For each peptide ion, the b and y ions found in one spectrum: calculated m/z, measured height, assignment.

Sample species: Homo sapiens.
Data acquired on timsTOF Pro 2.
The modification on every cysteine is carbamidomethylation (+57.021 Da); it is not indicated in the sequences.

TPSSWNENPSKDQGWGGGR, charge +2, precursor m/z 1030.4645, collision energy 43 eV
532.26 (66)[y5] 559.25 (56)[b5] 673.29 (100)[b6] 916.38 (49)[b8] 1144.55 (75)[y11]
1343.59 (22)[b12]

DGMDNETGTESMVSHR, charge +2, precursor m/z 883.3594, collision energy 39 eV
399.21 (96)[y3] 419.12 (47)[b4] 629.32 (79)[y5] 662.21 (40)[b6] 716.35 (100)[y6]
763.26 (56)[b7] 845.39 (99)[y7] 946.44 (72)[y8] 1003.46 (38)[y9] 1050.37 (40)[b10]
1104.51 (49)[y10] 1233.55 (73)[y11] 1347.60 (66)[y12]

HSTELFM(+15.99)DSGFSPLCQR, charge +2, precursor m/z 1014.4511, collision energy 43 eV
455.19 (100)[b4] 463.21 (54)[y3] 568.27 (54)[b5] 673.35 (28)[y5] 715.34 (33)[b6]
760.38 (58)[y6] 907.45 (75)[y7] 964.47 (59)[y8] 977.40 (85)[b8] 1051.50 (30)[y9]
1166.53 (44)[y10] 1268.53 (82)[b11]

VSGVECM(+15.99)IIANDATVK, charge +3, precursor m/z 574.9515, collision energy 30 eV
347.23 (46)[y3] 359.69 (63)[y7^2+] 418.27 (43)[y4] 472.24 (41)[b5] 533.29 (84)[y5]
546.29 (55)[y10^2+] 632.27 (49)[b6] 647.34 (91)[y6] 690.83 (34)[y12^2+] 718.37 (100)[y7]
740.36 (69)[y13^2+] 779.31 (36)[b7] 831.46 (42)[y8] 892.39 (44)[b8] 944.54 (31)[y9]
1005.47 (47)[b9]

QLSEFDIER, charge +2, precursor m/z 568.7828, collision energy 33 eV
304.16 (41)[y2] 417.25 (26)[y3] 458.22 (40)[b4] 532.27 (25)[y4] 605.29 (45)[b5]
679.34 (100)[y5] 808.38 (37)[y6] 895.42 (41)[y7] 962.45 (41)[b8] 1008.50 (40)[y8]

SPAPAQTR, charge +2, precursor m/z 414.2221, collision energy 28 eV
353.18 (8)[b4] 404.23 (12)[y3] 572.32 (32)[y5] 643.35 (100)[y6] 653.33 (9)[b7]
740.40 (9)[y7]

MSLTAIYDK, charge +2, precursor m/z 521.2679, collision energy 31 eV
425.20 (100)[y3] 538.29 (44)[y4] 609.32 (49)[y5] 710.37 (75)[y6] 823.46 (53)[y7]
910.49 (60)[y8]